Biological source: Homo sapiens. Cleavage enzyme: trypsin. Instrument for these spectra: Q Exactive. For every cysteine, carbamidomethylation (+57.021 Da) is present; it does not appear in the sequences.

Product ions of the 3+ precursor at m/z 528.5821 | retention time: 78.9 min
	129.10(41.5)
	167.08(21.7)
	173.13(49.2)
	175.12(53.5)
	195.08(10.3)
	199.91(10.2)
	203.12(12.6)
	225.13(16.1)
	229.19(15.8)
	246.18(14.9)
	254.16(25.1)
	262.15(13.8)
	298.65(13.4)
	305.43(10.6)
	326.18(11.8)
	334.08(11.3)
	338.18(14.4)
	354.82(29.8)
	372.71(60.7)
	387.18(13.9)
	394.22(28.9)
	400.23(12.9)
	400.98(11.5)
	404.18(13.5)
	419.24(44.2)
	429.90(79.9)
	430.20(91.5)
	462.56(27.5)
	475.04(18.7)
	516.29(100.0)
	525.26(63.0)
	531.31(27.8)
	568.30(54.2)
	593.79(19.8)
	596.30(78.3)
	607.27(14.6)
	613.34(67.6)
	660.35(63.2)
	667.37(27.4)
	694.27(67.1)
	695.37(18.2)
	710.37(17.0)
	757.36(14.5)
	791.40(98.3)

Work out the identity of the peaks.
y2 at 246.18, y5 at 531.31, y6 at 660.35, y7 at 791.40, b2 at 254.16, b6 at 694.27, y1-H2O at 129.10, b4-H3PO4 at 394.22, b5-H3PO4 at 525.26, b6-H3PO4 at 596.30, b6-H3PO4++ at 298.65, b7-H3PO4 at 695.37

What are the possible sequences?
RPAS[Phospho]MAVMEGDLVK (prob. 0.99)

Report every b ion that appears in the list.
b2 and b6.

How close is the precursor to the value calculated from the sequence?
Error in ppm: -0.2 (calculated m/z 528.5822).

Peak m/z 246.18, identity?
The signal at m/z 246.18 is annotated y2: the last 2 residues (VK), charge 1+.